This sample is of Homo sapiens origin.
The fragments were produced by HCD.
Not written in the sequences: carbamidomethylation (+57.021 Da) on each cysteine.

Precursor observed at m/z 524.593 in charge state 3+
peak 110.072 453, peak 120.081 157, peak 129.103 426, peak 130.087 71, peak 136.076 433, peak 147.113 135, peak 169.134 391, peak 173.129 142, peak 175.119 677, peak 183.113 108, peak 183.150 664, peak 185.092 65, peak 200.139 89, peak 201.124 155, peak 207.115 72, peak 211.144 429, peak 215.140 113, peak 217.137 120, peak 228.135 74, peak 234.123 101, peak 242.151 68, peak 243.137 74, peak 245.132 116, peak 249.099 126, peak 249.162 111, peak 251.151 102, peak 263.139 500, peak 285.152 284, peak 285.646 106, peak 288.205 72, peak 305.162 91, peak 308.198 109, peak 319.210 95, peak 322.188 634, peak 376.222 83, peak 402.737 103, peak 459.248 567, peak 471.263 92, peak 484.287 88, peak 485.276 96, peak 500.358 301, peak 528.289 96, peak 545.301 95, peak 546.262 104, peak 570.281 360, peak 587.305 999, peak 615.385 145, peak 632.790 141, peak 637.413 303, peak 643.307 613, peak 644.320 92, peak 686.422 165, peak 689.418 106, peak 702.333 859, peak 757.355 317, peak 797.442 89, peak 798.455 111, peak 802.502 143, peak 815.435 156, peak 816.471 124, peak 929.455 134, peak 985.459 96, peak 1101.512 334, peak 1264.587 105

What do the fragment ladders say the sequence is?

The precursor at m/z 524.593 with charge 3+ has a neutral mass of 1570.757 Da.

We read the y series from the C-terminus, starting from water plus a proton (19.018):
y1 175.119: +156.101 = R
y2 322.188: +147.069 = F
y3 459.248: +137.060 = H
y4 587.305: +128.057 = Q
y5 702.333: +115.028 = D
y7 929.455: +227.122 = a gap (could be A + R, or L/I + N, or Q + V, in either order)
y9 1101.512: +172.057 = a gap (could be D + G, in either order)
y10 1264.587: +163.075 = Y
Last y -> MH+ (whole peptide): 307.18 = an unread stretch

b series, read from the N-terminus, beginning at a proton (1.007):
b 308.198: +307.191 = an unread stretch
b 471.263: +163.065 = Y
b 528.289: +57.026 = G
b 643.307: +115.018 = D
b 757.355: +114.048 = N
b 985.459: +228.104 = a gap (could be D + L/I, or E + V, or M + P, or N + N, in either order)

Across the two ladders, b 757.355 to the complement of y 702.333: 113.08 = L/I

From these steps alone: [307.191]YGDNLDQHFR. L = Leu or Ile.

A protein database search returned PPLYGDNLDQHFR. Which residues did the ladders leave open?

- PPL: calculated 307.190, observed 307.191
Peptide mass: 1570.753 Da (calculated).

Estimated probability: 99%
Ions assigned: immonium H at 110.072, immonium F at 120.081, immonium Y at 136.076, y1 at 175.119, PL-CO internal at 183.150, NL-CO internal at 200.139, PL internal at 211.144, NL internal at 228.135, y4-NH3^2 at 285.646, y2-NH3 at 305.162, b3 at 308.198, y2 at 322.188, y3 at 459.248, b4 at 471.263, b5 at 528.289, PLYGD internal at 546.262, y4-NH3 at 570.281, y4 at 587.305, y10^2 at 632.790, b6 at 643.307, y5 at 702.333, b7 at 757.355, y7 at 929.455, b9 at 985.459, y9 at 1101.512, y10 at 1264.587